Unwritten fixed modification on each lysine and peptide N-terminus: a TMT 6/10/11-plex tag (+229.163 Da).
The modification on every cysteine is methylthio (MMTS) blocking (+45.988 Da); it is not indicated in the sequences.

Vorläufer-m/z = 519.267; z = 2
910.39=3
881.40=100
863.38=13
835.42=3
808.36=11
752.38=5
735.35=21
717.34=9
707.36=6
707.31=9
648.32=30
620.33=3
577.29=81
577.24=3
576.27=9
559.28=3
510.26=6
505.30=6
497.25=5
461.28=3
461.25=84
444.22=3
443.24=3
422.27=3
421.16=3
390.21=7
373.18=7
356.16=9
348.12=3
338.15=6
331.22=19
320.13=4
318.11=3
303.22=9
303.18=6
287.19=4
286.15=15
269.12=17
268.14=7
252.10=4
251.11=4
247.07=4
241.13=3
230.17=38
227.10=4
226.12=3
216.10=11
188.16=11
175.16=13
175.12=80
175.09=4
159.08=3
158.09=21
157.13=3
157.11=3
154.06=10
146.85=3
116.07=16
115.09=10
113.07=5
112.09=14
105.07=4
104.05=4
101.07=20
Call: TMDASQR
ID confidence: 99%
Explained intensity: 63% | Backbone bonds with an ion: 6 of 6 | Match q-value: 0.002 | From protein: aldehyde dehydrogenase (NAD(+)) (aldDH, Q75NJ2) | Precursor neutral mass: 1036.519 Da
Fragment matches: {"101.07": "Imm-Q", "104.05": "Imm-M", "112.09": "Imm-R-NH3", "157.11": "y1-H2O", "158.09": "y1-NH3", "159.08": "int AS", "175.12": "y1", "216.10": "int SQ", "230.17": "cleaved tag", "247.07": "int MD", "286.15": "y2-NH3", "303.18": "y2", "303.22": "a1", "318.11": "int MDA", "331.22": "b1", "373.18": "y3-NH3", "390.21": "y3", "443.24": "y4-H2O", "444.22": "y4-NH3", "461.25": "y4", "510.26": "parent-H2O(2+)", "559.28": "b3-H2O", "576.27": "y5", "577.29": "b3", "620.33": "a4", "648.32": "b4", "707.31": "y6", "707.36": "a5", "717.34": "b5-H2O", "735.35": "b5"}

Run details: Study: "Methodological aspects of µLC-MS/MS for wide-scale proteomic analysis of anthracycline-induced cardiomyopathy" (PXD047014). Biological source: Oryctolagus cuniculus. Recorded for this sample: strain: New Zealand White; material: left ventricular myocardium; tmt channels: daunorubicin-treated and saline control, 3 animals each. Protein digestion was performed with trypsin. Acquisition details: instrument Q Exactive, fragmentation HCD.